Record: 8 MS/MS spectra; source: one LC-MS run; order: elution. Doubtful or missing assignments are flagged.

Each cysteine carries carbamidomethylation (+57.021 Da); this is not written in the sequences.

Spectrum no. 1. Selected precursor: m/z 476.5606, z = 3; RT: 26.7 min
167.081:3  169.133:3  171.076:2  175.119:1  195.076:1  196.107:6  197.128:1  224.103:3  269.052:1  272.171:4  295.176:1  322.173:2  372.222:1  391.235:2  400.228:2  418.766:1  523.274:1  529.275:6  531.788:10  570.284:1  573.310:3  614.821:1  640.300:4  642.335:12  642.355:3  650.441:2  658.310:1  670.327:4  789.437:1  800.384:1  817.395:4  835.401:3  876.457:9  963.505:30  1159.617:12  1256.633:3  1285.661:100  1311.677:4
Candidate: TS(ph)PVSSFNRPAGK
Confidence: 0.98
Protein match: Zyxin (LOC113116234, A0A6P6R4A4); Position in protein: 372-384; Neutral mass: 1426.660 Da
Marked peaks:
mz,ion
963.505,y9+
1159.617,y11+
531.788,y10++
876.457,y8+
171.076,b2-H3PO4+
523.274,y10-NH3++
789.437,y7+
269.052,b2+
614.821,y12-H3PO4++
372.222,y4+

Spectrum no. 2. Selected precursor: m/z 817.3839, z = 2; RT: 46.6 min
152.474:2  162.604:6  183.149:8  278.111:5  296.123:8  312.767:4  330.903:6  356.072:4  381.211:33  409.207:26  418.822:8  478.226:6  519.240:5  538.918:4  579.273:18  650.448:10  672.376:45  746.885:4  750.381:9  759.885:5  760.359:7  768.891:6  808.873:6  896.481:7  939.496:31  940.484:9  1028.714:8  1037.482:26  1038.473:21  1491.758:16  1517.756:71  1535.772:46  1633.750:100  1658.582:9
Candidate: (pyro)-QSPISTPTS(ph)PGNTRK
Confidence: 0.85
Alternative assignments: anything else (0.15)
Protein match: Neuronal migration protein doublecortin (LOC113084161, A0A6P6NNW3); Position in protein: 323-337; Neutral mass: 1632.753 Da
Marked peaks:
mz,ion
1633.750,prec+
672.376,y6+
381.211,a4+
939.496,y9-H3PO4+
1037.482,y9+
409.207,b4+
579.273,b6-H2O+
296.123,b3+
478.226,b5-H2O+
808.873,prec-NH3++
278.111,b3-H2O+
519.240,y9++

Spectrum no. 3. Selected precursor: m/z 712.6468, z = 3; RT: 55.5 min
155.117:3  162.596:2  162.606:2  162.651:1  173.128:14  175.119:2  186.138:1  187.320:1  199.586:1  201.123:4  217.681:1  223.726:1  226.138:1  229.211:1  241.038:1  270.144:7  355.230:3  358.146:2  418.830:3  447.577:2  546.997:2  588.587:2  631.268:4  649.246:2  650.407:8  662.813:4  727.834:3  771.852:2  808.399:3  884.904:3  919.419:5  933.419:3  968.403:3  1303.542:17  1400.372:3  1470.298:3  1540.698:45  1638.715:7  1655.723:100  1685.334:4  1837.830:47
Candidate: SLS(ph)IDSETQATDEGYQRR
Confidence: 0.90
Neutral mass: 2134.919 Da
Marked peaks:
mz,ion
1655.723,y14+
1837.830,y16-H3PO4+
1540.698,y13+
173.128,a2+
270.144,b3-H3PO4+
919.419,y16-H3PO4++
662.813,y11++
201.123,b2+
968.403,y16++
884.904,y15++
808.399,y6+
175.119,y1+

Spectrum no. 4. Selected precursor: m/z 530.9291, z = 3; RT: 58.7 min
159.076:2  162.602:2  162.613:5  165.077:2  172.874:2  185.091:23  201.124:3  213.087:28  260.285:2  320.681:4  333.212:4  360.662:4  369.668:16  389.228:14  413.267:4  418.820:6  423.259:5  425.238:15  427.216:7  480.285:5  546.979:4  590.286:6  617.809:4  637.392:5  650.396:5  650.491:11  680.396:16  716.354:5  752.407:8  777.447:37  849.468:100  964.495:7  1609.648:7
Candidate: RKSGS(ph)SMPSIFSVK
Confidence: 0.30
Alternative assignments: RKSGSS(ph)MPSIFSVK (0.30); RKS(ph)GSSMPSIFSVK (0.25)
Neutral mass: 1589.765 Da
Marked peaks (top candidate):
mz,ion
777.447,y7+
680.396,y6+
389.228,y7++
716.354,b7-H3PO4+
480.285,y4+
333.212,y3+

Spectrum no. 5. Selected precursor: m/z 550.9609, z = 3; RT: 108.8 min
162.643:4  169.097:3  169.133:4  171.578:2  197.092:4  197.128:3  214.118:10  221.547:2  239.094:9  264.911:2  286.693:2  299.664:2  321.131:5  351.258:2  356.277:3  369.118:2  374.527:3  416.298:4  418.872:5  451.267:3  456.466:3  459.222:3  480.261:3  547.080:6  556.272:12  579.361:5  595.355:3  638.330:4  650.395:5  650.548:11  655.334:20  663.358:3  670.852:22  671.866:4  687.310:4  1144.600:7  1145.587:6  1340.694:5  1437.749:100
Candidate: VNPPVFDMTAYLRK
Confidence: 0.90
Protein match: Profilin (LOC113065774, A0A6P6M903); Position in protein: 125-138; Neutral mass: 1649.861 Da
Marked peaks:
mz,ion
1437.749,y12+
670.852,y11++
556.272,int(PPVFD)
214.118,b2+
1340.694,y11+
650.395,y5+
579.361,y4+
687.310,int(PPVFDM)
169.133,int(PV-CO)
197.092,b2-NH3+
416.298,y3+
459.222,int(PVFD)
197.128,int(PV)

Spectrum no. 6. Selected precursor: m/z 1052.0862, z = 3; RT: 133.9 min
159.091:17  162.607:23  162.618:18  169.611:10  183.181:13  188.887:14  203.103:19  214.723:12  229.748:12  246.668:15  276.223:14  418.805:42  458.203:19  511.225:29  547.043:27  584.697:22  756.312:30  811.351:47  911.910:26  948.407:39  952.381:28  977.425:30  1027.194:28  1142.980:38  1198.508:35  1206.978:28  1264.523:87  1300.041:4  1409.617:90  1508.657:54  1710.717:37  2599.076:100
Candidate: TTS(ph)WADETDDLESDVSTSWHGAEDTYR
Confidence: 0.80
Alternative assignments: TT(ph)SWADETDDLESDVSTSWHGAEDTYR (0.05); anything else (0.15)
Protein match: Eukaryotic translation initiation factor 4B (LOC113050349, A0A6P6KD15); Position in protein: 38-64; Neutral mass: 3153.237 Da
Marked peaks (top candidate):
mz,ion
2599.076,y23+
1409.617,y12+
1264.523,y22++
1508.657,y13+
811.351,y7+
948.407,y8+
1710.717,y15+
1198.508,y21-NH3++
458.203,b4-H3PO4+
203.103,b2+
159.091,immonium W
1300.041,y23++

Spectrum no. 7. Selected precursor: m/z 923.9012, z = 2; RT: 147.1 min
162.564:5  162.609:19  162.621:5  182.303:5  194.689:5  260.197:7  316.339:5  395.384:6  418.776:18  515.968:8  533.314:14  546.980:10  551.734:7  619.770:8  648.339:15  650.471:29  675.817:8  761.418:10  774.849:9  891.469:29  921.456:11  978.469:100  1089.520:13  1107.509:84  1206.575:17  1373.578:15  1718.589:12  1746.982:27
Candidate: LSSADS(ph)VEGCLDCLLK
Confidence: 0.60
Alternative assignments: LSS(ph)ADSVEGCLDCLLK (0.30); LS(ph)SADSVEGCLDCLLK (0.10)
Neutral mass: 1845.788 Da
Marked peaks (top candidate):
mz,ion
978.469,y8+
1107.509,y9+
1206.575,y10+
648.339,y5+
1373.578,y11+
533.314,y4+
1089.520,y9-H2O+
921.456,y7+
761.418,y6+
774.849,y14-H3PO4++
260.197,y2+

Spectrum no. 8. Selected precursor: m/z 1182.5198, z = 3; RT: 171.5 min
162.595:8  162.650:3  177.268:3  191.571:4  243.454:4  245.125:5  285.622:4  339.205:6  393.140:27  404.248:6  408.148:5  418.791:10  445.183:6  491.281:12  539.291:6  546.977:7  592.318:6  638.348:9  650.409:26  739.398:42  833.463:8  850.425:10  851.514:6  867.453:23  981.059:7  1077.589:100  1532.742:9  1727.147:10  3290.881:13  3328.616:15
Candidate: YNDLLTLDDLENLTS(ph)DQS(ph)EEPLQTFSSGLK
Confidence: 0.40
Alternative assignments: YNDLLTLDDLENLT(ph)SDQS(ph)EEPLQTFSSGLK (0.15); YNDLLT(ph)LDDLENLTSDQS(ph)EEPLQTFSSGLK (0.15); YNDLLTLDDLENLT(ph)S(ph)DQSEEPLQTFSSGLK (0.10); anything else (0.20)
Neutral mass: 3544.538 Da
Marked peaks (top candidate):
mz,ion
1077.589,y10+
739.398,y7+
393.140,b3+
867.453,y8+
491.281,y5+
850.425,y8-NH3+
1532.742,b13+
638.348,y6+
404.248,y4+

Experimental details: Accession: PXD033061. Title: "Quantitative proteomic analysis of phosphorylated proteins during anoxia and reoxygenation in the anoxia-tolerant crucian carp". Sampled organism(s): Carassius carassius. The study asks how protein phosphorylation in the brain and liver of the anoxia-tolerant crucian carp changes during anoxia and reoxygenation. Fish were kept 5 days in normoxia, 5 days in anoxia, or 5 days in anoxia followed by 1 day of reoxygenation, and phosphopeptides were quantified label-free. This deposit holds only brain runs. Conditions of this sample: material: brain; extract: phosphopeptides (TiO2 enrichment). Proteins were subjected to digestion with trypsin. Spectra from Q Exactive.